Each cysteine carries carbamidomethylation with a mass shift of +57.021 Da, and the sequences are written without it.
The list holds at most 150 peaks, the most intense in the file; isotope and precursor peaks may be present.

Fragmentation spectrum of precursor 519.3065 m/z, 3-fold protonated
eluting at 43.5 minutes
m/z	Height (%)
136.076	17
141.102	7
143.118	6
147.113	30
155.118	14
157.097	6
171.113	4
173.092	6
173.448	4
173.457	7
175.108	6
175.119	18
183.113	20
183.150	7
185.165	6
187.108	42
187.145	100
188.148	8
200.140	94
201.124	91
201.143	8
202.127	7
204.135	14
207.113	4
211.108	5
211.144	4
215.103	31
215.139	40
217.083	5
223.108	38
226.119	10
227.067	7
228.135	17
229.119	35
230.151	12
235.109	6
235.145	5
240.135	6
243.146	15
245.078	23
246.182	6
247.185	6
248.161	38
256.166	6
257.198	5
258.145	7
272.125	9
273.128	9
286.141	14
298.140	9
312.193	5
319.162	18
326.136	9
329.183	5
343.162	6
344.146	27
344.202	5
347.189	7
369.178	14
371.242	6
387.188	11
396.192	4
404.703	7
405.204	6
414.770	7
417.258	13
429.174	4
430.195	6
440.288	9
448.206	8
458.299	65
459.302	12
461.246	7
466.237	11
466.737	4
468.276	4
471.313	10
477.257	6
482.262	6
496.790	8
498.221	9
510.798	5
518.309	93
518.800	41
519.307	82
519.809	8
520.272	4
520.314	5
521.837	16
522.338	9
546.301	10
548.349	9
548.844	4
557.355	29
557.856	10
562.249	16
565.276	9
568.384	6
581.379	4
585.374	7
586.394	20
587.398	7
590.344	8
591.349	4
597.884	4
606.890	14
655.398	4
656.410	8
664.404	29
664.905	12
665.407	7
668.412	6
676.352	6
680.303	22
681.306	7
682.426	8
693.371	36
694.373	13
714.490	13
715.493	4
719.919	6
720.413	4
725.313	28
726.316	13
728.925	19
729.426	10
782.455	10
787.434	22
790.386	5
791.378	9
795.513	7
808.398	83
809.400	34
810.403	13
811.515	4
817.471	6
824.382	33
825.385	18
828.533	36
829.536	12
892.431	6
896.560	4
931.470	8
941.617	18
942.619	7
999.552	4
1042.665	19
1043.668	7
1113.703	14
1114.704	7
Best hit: VEDVATINKKPITK
Chance of being right: 99%
Molecular formula: C69H122N18O22
Calculated monoisotopic mass: 1554.8981 Da
Precursor error: -0.3 ppm
Matched intensity: 37%
Backbone bonds with an ion: 12 of 13
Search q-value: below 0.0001
Species: Fusobacterium nucleatum
Neutral mass: 1554.898 Da
What each peak is: 147.11 (y1), 201.12 (a2), 202.13 (a2 13C), 211.11 (b2-H2O), 229.12 (b2), 230.15 (y2-H2O), 248.16 (y2), 286.14 (DVA internal), 312.19 (PIT internal), 326.14 (b3-H2O), 329.18 (TIN internal), 344.15 (b3), 371.24 (NKK internal), 387.19 (DVAT internal), 414.77 (y7(2+)), 440.29 (y4-H2O), 458.30 (y4), 459.30 (y4 13C), 471.31 (y8(2+)), 477.26 (b9-NH3(2+)), 519.31 (parent(3+)), 521.84 (y9(2+)), 522.34 (y9(2+) 13C), 548.35 (y10-H2O(2+)), 548.84 (y10-NH3(2+)), 557.36 (y10(2+)), 557.86 (y10(2+) 13C), 568.38 (y5-H2O), 586.39 (y5), 587.40 (y5 13C), 597.88 (y11-H2O(2+)), 606.89 (y11(2+)), 655.40 (y12-H2O(2+)), 664.40 (y12(2+)), 664.91 (y12(2+) 13C), 665.41 (y12(2+) 13C2), 714.49 (y6), 715.49 (y6 13C), 719.92 (y13-H2O(2+)), 728.93 (y13(2+)), 729.43 (y13(2+) 13C), 828.53 (y7), 829.54 (y7 13C), 941.62 (y8), 942.62 (y8 13C), 1042.67 (y9), 1043.67 (y9 13C), 1113.70 (y10), 1114.70 (y10 13C)
Another precursor seems to contribute: NIDFENRK/2 at m/z 518.26, with 228.14 (b2), 343.16 (b3), 417.26 (y3), 546.30 (y4), 693.37 (y5), 808.40 (y6)

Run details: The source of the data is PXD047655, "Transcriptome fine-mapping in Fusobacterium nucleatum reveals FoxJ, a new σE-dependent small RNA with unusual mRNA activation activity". The sample was sourced from Fusobacterium nucleatum subsp. nucleatum ATCC 23726. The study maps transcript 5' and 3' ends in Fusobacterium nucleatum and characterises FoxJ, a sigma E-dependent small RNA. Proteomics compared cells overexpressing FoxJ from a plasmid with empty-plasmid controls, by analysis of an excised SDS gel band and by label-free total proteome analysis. Enzyme: trypsin. The mass spectrometer used was Orbitrap Fusion, with HCD as the fragmentation method.